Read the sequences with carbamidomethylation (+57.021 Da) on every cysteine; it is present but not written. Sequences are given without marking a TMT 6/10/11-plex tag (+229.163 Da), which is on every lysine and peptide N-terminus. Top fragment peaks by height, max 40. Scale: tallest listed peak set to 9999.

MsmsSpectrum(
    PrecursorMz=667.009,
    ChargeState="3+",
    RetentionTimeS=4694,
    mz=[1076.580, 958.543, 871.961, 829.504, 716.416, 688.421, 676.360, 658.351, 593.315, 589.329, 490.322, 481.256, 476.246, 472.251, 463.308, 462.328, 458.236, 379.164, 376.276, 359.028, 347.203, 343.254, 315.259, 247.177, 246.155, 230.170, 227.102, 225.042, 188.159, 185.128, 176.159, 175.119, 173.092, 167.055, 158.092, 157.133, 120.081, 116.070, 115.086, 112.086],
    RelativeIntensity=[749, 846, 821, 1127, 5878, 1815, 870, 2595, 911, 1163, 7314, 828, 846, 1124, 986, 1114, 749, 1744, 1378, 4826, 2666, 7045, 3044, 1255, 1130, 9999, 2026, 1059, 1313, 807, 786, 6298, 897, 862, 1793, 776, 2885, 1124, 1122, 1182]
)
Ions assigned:
mz,ion
175.119,y(1) +R
246.155,y(2) +A
347.203,y(3) +T
476.246,y(4) +E
589.329,y(5) +L
343.254,b(1) +L
490.322,b(2) +F
716.416,b(4) +PE
829.504,b(5) +L
958.543,b(6) +E
158.092,y(1)-NH3
458.236,y(4)-H2O
658.351,y(6)-H3PO4
472.251,y(8)-H3PO4²⁺
593.315,y(10)-H3PO4²⁺
315.259,a(1)
462.328,a(2)
688.421,a(4)
173.092,internal TA
227.102,internal PE
112.086,immonium R-NH3
120.081,immonium F
230.170,cleaved tag
Top candidate: LFPELEERS(ph)LETAR, confident, 99%
Modifications: phosphorylation on S9; Molecular formula: C82[13C]4H141N21[15N]O30P; Matched intensity: 75%; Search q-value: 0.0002; Taxon: Homo sapiens; Neutral mass: 1998.005 Da; Order not fixed by the main ion series: P3-E4, E7-S9

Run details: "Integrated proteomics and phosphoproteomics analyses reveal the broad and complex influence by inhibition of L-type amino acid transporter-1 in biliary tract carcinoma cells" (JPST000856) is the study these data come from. The sample was obtained from Homo sapiens. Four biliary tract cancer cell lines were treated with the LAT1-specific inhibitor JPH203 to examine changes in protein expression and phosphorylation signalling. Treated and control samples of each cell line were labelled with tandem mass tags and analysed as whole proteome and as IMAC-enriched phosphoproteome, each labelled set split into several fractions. Conditions of this sample: strain: KKU-100; material: biliary tract cancer cells; extract: IMAC phosphopeptide enrichment. Digest: trypsin. The peptides were measured on Q Exactive.